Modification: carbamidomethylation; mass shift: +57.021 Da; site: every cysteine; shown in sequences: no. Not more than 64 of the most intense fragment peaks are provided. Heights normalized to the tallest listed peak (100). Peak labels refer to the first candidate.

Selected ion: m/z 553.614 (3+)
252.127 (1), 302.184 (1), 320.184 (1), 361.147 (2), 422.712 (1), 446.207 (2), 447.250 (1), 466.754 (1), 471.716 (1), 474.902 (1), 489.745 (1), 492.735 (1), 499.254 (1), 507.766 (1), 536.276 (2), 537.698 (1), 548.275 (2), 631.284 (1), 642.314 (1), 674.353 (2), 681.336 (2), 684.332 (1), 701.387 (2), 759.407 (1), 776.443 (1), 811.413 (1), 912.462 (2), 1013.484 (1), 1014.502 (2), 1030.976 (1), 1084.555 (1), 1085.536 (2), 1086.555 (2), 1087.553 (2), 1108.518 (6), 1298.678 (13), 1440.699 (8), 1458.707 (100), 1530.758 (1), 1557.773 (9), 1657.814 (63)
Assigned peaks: y6+ at 674.353, y7+ at 811.413, y8+ at 912.462, y10+ at 1084.555, y11+ at 1298.678, y12+ at 1458.707, y13+ at 1557.773, y12-H2O+ at 1440.699, int(CK[+86.0368]A) at 446.207
Top hit: TVCK[+86.0368]ATTHEIMGPK, 90%
Modified residues: hydroxyisobutyrylation on K4
Share of listed intensity explained: 55%
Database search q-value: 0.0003
Species: Mus musculus
Precursor neutral mass: 1657.820 Da

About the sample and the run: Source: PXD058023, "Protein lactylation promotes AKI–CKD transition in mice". The biological source of the sample is Mus musculus. The sample: material: kidney. The sample was digested using trypsin. Acquisition was done on timsTOF Pro. Fragments with a clear isotope pattern were recalculated as singly charged ions.